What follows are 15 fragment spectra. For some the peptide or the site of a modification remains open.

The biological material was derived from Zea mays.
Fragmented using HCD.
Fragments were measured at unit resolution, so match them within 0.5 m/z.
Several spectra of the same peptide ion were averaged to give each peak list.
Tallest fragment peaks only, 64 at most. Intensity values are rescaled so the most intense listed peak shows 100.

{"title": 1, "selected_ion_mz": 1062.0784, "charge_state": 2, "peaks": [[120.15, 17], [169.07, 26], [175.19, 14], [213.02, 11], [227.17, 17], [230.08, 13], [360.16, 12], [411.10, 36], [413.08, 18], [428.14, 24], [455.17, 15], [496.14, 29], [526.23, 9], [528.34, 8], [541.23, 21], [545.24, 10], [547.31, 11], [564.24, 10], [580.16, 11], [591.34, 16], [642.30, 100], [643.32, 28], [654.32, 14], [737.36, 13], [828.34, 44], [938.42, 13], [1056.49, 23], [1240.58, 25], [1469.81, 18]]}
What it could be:
* QALDLLTQALEVWPNANVK, near certain
Fragment matches:
360.16 y3
411.10 b4-NH3
428.14 b4
541.23 b5
545.24 y5
642.30 y6
643.32 y6 M+1
654.32 b6
737.36 b7-H2O
828.34 y7
1056.49 y9
1240.58 y11
1469.81 y13

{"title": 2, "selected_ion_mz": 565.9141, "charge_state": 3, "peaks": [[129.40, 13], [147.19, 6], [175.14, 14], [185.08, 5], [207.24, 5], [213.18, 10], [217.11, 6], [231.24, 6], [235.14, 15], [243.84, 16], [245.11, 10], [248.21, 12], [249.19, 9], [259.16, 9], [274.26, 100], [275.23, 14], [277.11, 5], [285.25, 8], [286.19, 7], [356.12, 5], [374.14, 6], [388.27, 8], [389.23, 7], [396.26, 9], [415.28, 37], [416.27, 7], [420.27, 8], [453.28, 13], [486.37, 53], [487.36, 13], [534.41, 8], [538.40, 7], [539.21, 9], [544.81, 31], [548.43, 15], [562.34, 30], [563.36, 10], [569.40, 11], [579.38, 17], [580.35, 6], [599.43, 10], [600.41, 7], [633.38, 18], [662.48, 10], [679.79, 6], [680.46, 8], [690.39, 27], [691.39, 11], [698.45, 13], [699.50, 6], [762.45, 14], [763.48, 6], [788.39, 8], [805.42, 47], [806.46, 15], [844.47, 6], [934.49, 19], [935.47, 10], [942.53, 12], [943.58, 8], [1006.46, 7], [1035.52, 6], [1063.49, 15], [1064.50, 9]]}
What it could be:
* REEFQDEEM[Oxidation]PDVR, near certain
Fragment matches:
175.14 y1
243.84 y4(2+)
274.26 y2
415.28 b3
416.27 b3 M+1
486.37 y4
487.36 y4 M+1
562.34 b4
563.36 b4 M+1
633.38 y5
690.39 b5
691.39 b5 M+1
762.45 y6
763.48 y6 M+1
788.39 b6-NH3
805.42 b6
806.46 b6 M+1
934.49 b7
935.47 b7 M+1
1006.46 y8
1063.49 b8
1064.50 b8 M+1

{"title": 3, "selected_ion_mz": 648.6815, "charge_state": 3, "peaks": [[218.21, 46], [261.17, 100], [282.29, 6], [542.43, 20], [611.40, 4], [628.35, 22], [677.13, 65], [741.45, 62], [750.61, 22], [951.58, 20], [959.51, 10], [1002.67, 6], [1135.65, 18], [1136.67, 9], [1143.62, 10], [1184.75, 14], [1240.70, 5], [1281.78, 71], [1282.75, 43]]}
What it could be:
* LM[Oxidation]LAFAPDYDHLPLIAK, very likely
Fragment matches:
218.21 y2
261.17 b2
611.40 y16(3+)
677.13 y12(2+)
741.45 y13-H2O(2+)
750.61 y13(2+)
1135.65 b10-H2O
1136.67 b10-H2O M+1
1184.75 y10
1281.78 y11
1282.75 y11 M+1

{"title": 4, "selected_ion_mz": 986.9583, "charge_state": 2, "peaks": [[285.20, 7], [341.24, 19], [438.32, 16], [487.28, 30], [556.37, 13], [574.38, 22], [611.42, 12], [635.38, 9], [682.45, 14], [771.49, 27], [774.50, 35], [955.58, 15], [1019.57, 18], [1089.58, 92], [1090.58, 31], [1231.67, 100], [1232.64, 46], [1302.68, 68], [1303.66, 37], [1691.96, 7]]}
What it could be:
* PSPSSSQAAAAEDEADALQK, very likely
Fragment matches:
341.24 a4
438.32 b5-H2O
556.37 y5-H2O
574.38 y5
774.50 y7
955.58 b11
1089.58 y10
1090.58 y10 M+1
1231.67 y12
1232.64 y12 M+1
1302.68 y13
1303.66 y13 M+1
1691.96 y17

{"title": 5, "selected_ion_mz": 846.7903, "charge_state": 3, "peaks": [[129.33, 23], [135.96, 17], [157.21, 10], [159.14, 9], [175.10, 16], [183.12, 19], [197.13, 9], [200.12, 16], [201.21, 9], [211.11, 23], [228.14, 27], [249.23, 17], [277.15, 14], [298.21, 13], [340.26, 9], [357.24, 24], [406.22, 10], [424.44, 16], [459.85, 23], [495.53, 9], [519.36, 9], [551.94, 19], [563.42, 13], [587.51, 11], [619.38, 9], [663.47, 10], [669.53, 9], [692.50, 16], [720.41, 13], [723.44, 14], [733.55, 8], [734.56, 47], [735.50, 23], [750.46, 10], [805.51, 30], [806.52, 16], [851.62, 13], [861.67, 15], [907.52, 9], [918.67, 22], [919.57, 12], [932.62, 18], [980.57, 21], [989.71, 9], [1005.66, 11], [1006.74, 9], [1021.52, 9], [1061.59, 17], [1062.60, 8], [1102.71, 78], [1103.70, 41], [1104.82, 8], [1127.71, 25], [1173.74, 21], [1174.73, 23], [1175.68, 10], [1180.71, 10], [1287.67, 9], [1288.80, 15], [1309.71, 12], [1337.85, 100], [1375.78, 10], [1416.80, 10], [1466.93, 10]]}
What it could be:
* LHLDLAAIAASSSDAPSILEFLQR, near certain
Fragment matches:
157.21 y1-H2O
175.10 y1
424.44 b8(2+)
459.85 b9(2+) or y7(2+)
495.53 b10(2+)
551.94 y9(2+)
563.42 y4
587.51 y10(2+)
663.47 b6
692.50 y5
734.56 b7
735.50 b7 M+1
805.51 y6
806.52 y6 M+1
918.67 y7 or b9
989.71 b10
1005.66 y8
1006.74 y8 M+1
1102.71 y9
1103.70 y9 M+1
1173.74 y10
1288.80 y11
1375.78 y12

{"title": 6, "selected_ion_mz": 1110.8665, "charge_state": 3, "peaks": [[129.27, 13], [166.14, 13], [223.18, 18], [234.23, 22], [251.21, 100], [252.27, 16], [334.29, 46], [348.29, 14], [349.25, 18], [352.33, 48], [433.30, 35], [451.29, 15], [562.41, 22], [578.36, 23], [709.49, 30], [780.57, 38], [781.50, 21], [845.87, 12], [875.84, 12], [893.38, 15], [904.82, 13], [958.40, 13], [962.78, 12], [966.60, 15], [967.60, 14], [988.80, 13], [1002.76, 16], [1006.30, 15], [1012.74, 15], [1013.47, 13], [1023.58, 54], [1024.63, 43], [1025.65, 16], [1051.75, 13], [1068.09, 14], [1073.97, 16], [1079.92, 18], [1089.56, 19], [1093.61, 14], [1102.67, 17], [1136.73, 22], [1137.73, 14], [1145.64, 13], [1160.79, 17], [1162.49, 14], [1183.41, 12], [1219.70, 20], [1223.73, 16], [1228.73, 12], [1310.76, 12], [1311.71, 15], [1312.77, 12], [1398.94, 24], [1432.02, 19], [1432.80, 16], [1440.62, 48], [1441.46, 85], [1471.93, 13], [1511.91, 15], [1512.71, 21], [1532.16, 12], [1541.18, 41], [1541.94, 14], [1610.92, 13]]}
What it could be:
* LHTVPLVDHPFYGQDVN[Deamidated]SSSLGWAMSAASSR, likely
* LHTVPLVDHPFYGQ[Deamidated]DVNSSSLGWAMSAASSR, long shot
Fragment matches, assuming the first:
223.18 a2
251.21 b2
334.29 b3-H2O
349.25 y3
352.33 b3
433.30 b4-H2O
451.29 b4
578.36 y6
709.49 y7
780.57 y8
781.50 y8 M+1
966.60 y9
1012.74 b9
1023.58 y10
1024.63 y10 M+1
1102.67 y21-H2O(2+)
1136.73 y11
1137.73 y11 M+1
1145.64 b21-H2O(2+)
1183.41 b22(2+)
1219.70 y23-H2O(2+)
1223.73 y12
1228.73 y23(2+)
1310.76 y13
1311.71 b24(2+)
1440.62 y27(2+)
1512.71 y15
1541.18 y29(2+)

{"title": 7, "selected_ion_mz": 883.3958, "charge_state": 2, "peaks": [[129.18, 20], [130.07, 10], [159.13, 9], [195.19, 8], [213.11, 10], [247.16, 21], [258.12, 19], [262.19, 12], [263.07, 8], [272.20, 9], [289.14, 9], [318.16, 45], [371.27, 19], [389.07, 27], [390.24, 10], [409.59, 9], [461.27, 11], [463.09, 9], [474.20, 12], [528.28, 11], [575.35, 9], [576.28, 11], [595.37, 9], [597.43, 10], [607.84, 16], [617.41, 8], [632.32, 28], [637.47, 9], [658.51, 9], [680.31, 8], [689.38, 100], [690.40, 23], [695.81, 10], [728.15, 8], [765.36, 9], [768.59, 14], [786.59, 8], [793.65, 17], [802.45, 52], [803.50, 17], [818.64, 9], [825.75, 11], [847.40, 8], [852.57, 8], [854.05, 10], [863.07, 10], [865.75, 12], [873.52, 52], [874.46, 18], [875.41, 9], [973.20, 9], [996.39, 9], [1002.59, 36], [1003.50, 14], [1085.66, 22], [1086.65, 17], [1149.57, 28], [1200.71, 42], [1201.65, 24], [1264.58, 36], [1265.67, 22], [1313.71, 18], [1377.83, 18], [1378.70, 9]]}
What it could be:
* MDAALDM[Oxidation]EALGGNATGGR, near certain
Fragment matches:
247.16 b2
272.20 y3-NH3
289.14 y3
318.16 b3
371.27 b4-H2O
389.07 b4
390.24 y4
461.27 y5
474.20 a5
575.35 y6
617.41 b6
632.32 y7
689.38 y8
690.40 y8 M+1
802.45 y9
803.50 y9 M+1
873.52 y10
1002.59 y11
1003.50 y11 M+1
1149.57 y12
1264.58 y13
1265.67 y13 M+1

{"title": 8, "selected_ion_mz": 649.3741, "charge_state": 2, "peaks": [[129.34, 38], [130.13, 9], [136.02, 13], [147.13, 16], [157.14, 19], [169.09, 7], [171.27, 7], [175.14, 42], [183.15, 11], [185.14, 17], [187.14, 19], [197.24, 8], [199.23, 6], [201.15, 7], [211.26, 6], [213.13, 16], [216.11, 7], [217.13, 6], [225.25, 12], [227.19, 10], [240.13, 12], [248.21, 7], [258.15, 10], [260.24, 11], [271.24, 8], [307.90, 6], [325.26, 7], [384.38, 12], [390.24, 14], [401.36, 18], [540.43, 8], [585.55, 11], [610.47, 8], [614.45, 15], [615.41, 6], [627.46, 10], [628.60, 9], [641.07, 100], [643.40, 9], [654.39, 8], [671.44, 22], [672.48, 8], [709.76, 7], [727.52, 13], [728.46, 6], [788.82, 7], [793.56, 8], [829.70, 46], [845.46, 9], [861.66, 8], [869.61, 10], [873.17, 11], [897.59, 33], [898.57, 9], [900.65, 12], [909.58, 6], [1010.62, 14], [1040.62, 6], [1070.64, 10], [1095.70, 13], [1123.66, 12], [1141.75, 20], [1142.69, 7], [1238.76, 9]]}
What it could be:
* RAAVAAMPELLR, near certain
Fragment matches:
129.34 a1
157.14 y1-H2O
175.14 y1
211.26 b2-NH3
384.38 y3-NH3
401.36 y3
540.43 b6
610.47 y5-NH3
627.46 y5
643.40 a7
654.39 b7-NH3
671.44 b7
672.48 b7 M+1
829.70 y7
897.59 b9
898.57 b9 M+1
900.65 y8
1010.62 b10
1070.64 y10
1095.70 a11
1123.66 b11
1141.75 y11
1142.69 y11 M+1

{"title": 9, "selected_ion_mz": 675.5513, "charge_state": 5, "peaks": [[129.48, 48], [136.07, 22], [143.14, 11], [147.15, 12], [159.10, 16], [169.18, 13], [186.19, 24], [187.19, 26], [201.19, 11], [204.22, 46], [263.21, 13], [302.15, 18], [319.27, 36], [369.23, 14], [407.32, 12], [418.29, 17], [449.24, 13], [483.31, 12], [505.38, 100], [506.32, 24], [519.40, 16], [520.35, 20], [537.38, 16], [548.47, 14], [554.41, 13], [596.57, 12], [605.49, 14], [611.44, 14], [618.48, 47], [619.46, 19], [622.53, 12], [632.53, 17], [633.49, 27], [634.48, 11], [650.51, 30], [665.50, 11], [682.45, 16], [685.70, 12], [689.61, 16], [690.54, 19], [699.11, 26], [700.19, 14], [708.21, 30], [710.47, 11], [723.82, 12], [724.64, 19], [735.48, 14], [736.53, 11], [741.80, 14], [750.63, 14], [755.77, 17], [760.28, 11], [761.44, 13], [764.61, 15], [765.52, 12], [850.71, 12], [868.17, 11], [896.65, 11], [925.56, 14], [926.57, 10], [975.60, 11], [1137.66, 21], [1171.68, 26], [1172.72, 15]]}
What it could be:
* QASHLLKYDSTLGIFDADVKPVGDNAISVDGK, near certain
Fragment matches:
136.07 imm(Y)
147.15 y1
186.19 y2-H2O
187.19 y2-NH3
204.22 y2
319.27 y3
418.29 y4
505.38 y5
506.32 y5 M+1
519.40 b5-H2O
520.35 b5-NH3
537.38 b5
618.48 y6
619.46 y6 M+1
650.51 b6 or y13(2+)
689.61 y7
708.21 b13(2+)
764.61 b14(2+)
850.71 y17(2+)
975.60 y10
1171.68 y12
1172.72 y12 M+1

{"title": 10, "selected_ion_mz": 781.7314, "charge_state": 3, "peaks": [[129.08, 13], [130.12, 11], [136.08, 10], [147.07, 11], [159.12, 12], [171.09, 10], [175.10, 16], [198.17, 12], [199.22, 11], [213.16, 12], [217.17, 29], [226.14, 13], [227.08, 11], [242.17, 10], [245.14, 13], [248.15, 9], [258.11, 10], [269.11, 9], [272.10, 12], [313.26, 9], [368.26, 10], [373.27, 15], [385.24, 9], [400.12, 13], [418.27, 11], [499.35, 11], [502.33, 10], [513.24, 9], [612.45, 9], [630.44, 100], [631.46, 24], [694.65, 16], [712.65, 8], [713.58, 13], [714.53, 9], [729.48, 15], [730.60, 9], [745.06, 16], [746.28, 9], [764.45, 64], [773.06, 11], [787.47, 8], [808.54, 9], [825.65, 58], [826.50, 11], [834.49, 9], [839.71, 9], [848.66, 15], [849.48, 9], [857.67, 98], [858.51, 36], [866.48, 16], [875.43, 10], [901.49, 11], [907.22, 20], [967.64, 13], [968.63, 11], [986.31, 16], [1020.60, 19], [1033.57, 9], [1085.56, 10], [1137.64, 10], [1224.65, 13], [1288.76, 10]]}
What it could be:
* MLQSAVPQSLSSM[Oxidation]THVPASLSR, near certain
Fragment matches:
175.10 y1
217.17 a2
245.14 b2 or y2-NH3
373.27 b3
612.45 y6-H2O or b6-H2O
630.44 y6 or b6
729.48 y7
730.60 y7 M+1
745.06 y14(2+)
857.67 y16(2+) or b16(2+)
866.48 y8
907.22 y17(2+)
967.64 y9
986.31 y19(2+)
1288.76 y12

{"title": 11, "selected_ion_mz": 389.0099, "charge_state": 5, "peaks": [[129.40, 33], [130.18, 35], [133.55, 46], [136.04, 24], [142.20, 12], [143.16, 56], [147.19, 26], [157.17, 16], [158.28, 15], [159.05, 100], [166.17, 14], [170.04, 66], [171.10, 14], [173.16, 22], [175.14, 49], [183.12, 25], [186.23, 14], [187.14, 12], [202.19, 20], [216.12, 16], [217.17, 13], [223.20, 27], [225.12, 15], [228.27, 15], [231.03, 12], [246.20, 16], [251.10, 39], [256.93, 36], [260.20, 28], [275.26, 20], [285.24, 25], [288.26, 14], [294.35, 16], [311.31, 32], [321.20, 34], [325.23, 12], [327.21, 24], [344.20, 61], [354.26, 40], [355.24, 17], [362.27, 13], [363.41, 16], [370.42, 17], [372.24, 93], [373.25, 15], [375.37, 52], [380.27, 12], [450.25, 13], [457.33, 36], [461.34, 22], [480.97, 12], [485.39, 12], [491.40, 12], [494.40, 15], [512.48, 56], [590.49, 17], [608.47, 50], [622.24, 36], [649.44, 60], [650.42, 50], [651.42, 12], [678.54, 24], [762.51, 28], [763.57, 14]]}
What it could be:
* RAGSLWEELHIHHSIR, near certain
Fragment matches:
143.16 b3(2+)
157.17 y1-H2O
159.05 imm(W)
175.14 y1
228.27 b2
256.93 y4(2+)
285.24 b3
288.26 y2
325.23 y5(2+)
354.26 b4-H2O
372.24 b4
373.25 b4 M+1
375.37 y3
485.39 b5
494.40 y4-H2O
512.48 y4
590.49 b10(2+)
649.44 y5
762.51 y6
763.57 y6 M+1

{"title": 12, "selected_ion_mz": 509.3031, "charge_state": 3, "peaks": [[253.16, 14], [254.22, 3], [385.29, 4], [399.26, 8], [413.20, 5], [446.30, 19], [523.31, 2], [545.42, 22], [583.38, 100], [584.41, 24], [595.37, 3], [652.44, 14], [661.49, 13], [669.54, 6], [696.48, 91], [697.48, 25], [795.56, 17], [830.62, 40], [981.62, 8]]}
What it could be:
* LRPDTIVADVLSVK, very likely
Fragment matches:
253.16 b2-NH3
446.30 y4
545.42 y5
583.38 b5
584.41 b5 M+1
696.48 b6
697.48 b6 M+1
795.56 b7
830.62 y8
981.62 b9

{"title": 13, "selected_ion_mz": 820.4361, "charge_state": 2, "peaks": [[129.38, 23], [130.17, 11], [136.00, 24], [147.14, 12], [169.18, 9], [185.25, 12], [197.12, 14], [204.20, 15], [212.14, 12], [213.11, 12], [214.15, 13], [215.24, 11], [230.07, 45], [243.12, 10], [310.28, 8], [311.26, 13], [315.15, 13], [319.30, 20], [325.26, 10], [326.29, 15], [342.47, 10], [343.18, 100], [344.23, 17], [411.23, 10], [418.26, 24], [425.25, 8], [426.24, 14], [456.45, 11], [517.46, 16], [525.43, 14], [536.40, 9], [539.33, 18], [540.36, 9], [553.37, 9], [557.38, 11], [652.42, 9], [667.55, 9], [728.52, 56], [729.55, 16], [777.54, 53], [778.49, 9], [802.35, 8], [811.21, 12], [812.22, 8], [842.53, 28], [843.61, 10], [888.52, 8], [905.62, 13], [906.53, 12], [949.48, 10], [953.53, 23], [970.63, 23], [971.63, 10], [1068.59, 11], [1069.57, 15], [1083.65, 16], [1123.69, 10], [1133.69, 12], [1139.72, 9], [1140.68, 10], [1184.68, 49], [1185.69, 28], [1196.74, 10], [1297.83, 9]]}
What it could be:
* NDLITIQNPNVVDGK, near certain
Fragment matches:
147.14 y1
204.20 y2
212.14 b2-H2O
230.07 b2
315.15 a3
319.30 y3
325.26 b3-H2O
326.29 b3-NH3
343.18 b3
418.26 y4
456.45 b4
517.46 y5
539.33 b5-H2O
557.38 b5
652.42 b6-H2O
728.52 y7
729.55 y7 M+1
842.53 y8
843.61 y8 M+1
953.53 y9-NH3
970.63 y9
971.63 y9 M+1
1083.65 y10
1123.69 b10
1184.68 y11
1185.69 y11 M+1
1297.83 y12

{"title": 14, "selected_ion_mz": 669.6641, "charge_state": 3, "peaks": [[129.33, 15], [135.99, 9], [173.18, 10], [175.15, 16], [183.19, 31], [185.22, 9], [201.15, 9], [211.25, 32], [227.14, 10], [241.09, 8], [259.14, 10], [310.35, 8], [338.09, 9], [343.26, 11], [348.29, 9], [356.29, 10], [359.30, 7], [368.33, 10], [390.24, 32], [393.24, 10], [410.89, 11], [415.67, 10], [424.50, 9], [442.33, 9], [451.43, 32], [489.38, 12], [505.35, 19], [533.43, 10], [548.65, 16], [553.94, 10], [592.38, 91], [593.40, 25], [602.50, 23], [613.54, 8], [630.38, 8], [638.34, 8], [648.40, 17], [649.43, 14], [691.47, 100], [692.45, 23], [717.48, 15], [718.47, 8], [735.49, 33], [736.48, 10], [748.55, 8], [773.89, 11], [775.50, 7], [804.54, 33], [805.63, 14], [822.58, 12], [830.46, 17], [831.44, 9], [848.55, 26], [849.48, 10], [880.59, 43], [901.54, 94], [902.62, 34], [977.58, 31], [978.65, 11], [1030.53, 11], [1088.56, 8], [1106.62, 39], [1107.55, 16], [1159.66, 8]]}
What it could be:
* PLHNADSLEEPLVSDSQR, near certain
Fragment matches:
175.15 y1
183.19 a2
211.25 b2
348.29 b3
359.30 b7-H2O(2+)
368.33 b7(2+)
390.24 y3
451.43 y8(2+)
489.38 b9(2+)
505.35 y4
533.43 b5
553.94 b10(2+)
592.38 y5
593.40 y5 M+1
602.50 b11(2+)
630.38 b6-H2O
648.40 b6
691.47 y6
692.45 y6 M+1
717.48 b7-H2O
718.47 b7-H2O M+1
735.49 b7
736.48 b7 M+1
804.54 y7
805.63 y7 M+1
830.46 y15(2+) or b8-H2O
848.55 b8
849.48 b8 M+1
901.54 y8
902.62 y8 M+1
977.58 b9
978.65 b9 M+1
1030.53 y9
1088.56 b10-H2O
1106.62 b10
1107.55 b10 M+1
1159.66 y10

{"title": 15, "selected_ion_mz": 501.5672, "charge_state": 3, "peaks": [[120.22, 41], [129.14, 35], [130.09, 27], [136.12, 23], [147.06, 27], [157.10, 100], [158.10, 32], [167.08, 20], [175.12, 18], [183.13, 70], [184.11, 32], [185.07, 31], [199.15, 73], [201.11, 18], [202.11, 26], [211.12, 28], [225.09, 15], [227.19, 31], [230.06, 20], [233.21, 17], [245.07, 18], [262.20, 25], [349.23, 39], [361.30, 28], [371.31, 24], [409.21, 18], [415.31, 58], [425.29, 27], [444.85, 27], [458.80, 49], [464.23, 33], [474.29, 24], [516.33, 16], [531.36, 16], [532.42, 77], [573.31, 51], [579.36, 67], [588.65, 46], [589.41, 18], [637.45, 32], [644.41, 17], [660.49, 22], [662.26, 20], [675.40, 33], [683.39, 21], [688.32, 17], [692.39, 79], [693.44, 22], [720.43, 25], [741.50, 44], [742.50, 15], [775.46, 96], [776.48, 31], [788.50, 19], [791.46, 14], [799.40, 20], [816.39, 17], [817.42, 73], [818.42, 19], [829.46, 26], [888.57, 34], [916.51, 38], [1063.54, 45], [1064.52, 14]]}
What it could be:
* NDPIFSHIDDSSR, near certain
Fragment matches:
120.22 imm(F)
157.10 y1-H2O
175.12 y1 or y3(2+)
202.11 a2
230.06 b2
262.20 y2
349.23 y3
415.31 y7(2+)
425.29 y11(3+)
458.80 y8(2+)
464.23 y4
532.42 y9(2+)
579.36 y5
588.65 y10(2+)
637.45 y11(2+)
692.39 y6
693.44 y6 M+1
829.46 y7
916.51 y8
1063.54 y9
1064.52 y9 M+1